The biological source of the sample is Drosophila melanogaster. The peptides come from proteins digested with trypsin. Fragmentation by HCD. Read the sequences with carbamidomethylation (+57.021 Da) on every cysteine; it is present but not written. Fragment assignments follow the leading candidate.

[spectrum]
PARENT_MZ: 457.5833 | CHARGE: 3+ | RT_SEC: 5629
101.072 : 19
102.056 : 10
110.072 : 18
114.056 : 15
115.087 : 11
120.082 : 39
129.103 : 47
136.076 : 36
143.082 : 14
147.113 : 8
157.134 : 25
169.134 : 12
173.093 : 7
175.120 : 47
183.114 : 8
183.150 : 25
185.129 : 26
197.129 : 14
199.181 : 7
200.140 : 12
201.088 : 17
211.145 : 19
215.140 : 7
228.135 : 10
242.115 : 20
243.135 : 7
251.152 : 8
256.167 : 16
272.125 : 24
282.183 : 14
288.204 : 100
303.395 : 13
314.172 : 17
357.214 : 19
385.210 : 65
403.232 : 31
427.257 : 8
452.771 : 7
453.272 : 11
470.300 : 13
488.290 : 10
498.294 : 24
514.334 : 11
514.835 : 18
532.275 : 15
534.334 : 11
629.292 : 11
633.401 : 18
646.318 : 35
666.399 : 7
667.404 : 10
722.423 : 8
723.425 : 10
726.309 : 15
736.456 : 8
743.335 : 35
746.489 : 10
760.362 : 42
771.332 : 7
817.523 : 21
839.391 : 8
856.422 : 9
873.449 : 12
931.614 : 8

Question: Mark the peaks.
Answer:
m/z 175.120: y1+ +R
m/z 288.204: y2+ +L
m/z 403.232: y3+ +D
m/z 532.275: y4+ +E
m/z 646.318: y5+ +N
m/z 760.362: y6+ +N
m/z 873.449: y7+ +L
m/z 185.129: b2+ +IA
m/z 256.167: b3+ +A
m/z 385.210: b4+ +E
m/z 498.294: b5+ +I
m/z 629.292: y5-NH3+
m/z 743.335: y6-NH3+
m/z 856.422: y7-NH3+
m/z 157.134: a2+
m/z 357.214: a4+
m/z 470.300: a5+
m/z 115.087: internal AA-CO
m/z 143.082: internal AA
m/z 173.093: internal AE-CO
m/z 200.140: internal LN-CO
m/z 201.088: internal AE
m/z 215.140: internal EI-CO
m/z 228.135: internal LN
m/z 243.135: internal EI
m/z 272.125: internal AAE
m/z 314.172: internal AEI
m/z 427.257: internal AEIL
m/z 102.056: E immonium

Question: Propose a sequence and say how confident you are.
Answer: {"IAAEILNNEDLR": 0.99}